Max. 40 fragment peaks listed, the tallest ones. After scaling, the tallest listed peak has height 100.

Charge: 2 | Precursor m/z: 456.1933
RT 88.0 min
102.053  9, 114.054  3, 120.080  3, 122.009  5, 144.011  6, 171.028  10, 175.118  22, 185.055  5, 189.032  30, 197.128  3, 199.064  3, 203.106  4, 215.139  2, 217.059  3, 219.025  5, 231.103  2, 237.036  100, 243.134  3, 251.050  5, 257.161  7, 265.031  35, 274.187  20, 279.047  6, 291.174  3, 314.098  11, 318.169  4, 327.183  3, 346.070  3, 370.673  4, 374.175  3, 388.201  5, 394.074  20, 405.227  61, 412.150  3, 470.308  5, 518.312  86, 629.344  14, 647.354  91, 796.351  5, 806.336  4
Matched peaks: y1 +R = 175.118; y2 +V = 274.187; y3 +M = 405.227; y4 +L = 518.312; y5 +E = 647.354; y6 +C(+45.99) = 796.351; b2 +DC(+45.99) = 265.031; b3 +E = 394.074; y2-NH3 = 257.161; y3-NH3 = 388.201; y5-H2O = 629.344; a2 = 237.036; internal EL-CO = 215.139; internal EL = 243.134; internal C(+45.99)E-CO = 251.050; internal C(+45.99)E = 279.047; internal ELM = 374.175
What it could be:
1. DC(+45.99)ELMVR, very high, 99%
Modified residues: methylthio (MMTS) blocking on C2
Elemental formula: C35H62N10O12S3
Bonds covered: 6 of 6
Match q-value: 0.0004
Protein: SGNH domain-containing protein (HPBE_LOCUS4398, A0A3P7WJ20)
Residues: 141-147
Order taken from the database: none

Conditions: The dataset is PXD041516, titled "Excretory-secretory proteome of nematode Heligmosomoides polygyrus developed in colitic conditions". The sample was sourced from Heligmosomoides polygyrus bakeri. The sample: material: excretory-secretory products; time: L4 stage (6 days post infection). Enzymatic digestion was performed using trypsin. These spectra were measured on LTQ Orbitrap Elite.